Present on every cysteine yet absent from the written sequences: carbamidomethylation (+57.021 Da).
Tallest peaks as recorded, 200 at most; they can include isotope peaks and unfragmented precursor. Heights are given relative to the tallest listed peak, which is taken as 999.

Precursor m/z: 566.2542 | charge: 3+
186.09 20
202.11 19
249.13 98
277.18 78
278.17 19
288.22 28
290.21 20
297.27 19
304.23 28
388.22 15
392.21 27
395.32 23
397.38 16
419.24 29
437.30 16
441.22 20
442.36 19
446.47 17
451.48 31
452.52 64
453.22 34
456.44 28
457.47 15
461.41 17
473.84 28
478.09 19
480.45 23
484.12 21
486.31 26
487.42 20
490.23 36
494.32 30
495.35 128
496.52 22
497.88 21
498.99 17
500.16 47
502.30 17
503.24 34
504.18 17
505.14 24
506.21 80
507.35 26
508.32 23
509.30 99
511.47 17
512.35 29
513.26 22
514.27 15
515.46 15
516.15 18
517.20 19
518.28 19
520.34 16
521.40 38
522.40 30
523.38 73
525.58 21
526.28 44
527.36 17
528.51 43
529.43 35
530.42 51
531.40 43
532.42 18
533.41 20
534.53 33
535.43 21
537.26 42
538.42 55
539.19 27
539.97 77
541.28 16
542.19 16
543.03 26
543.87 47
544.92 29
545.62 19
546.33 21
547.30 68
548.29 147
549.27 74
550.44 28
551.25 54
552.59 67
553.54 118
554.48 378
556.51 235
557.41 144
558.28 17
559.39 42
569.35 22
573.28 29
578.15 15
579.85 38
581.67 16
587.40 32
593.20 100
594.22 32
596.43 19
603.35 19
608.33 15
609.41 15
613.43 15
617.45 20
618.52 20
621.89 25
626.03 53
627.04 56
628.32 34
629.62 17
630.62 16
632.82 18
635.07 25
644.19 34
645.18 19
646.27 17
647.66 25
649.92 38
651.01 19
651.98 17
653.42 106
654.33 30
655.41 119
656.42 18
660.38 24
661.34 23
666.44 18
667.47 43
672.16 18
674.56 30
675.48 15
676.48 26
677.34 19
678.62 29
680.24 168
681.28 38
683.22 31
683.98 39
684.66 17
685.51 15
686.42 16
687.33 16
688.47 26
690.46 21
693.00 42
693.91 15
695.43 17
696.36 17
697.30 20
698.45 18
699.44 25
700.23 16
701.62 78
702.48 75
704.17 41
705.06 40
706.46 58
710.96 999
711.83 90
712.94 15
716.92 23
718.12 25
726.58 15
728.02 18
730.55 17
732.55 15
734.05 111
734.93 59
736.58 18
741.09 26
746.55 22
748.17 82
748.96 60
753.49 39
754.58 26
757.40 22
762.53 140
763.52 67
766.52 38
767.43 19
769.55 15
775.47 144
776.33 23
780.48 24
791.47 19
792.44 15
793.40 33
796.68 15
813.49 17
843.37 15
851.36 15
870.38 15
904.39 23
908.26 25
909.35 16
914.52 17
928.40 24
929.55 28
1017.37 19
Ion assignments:
mz,ion
419.24,y3 +EDR
506.21,y4 +S
593.20,y5 +S
680.24,y6 +S
793.40,y7 +L
653.42,y11 2+
710.96,y12 2+ +D
775.47,y13 2+ +E
277.18,b2 +FE
392.21,b3 +D
904.39,b7
509.30,b8 2+ +L
249.13,a2
507.35,y4 M+1
594.22,y5 M+1
681.28,y6 M+1
Best hit: FEDFLHDLSSSEDR
Probability correct: 0.99
Not ruled out: none
PTMs: none
Precursor error: +1.8 ppm
Explained intensity: 24%
Neutral mass: 1695.741 Da

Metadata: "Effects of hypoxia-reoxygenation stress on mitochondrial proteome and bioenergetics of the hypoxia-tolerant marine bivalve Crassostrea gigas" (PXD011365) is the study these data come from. Species sampled: Magallana gigas. Sample details: material: gill mitochondria; extract: phosphoprotein-enriched mitochondrial proteins. Proteins were digested with trypsin. Fragment ions were generated by CID. The fragment scans are low resolution (about ±0.5 m/z).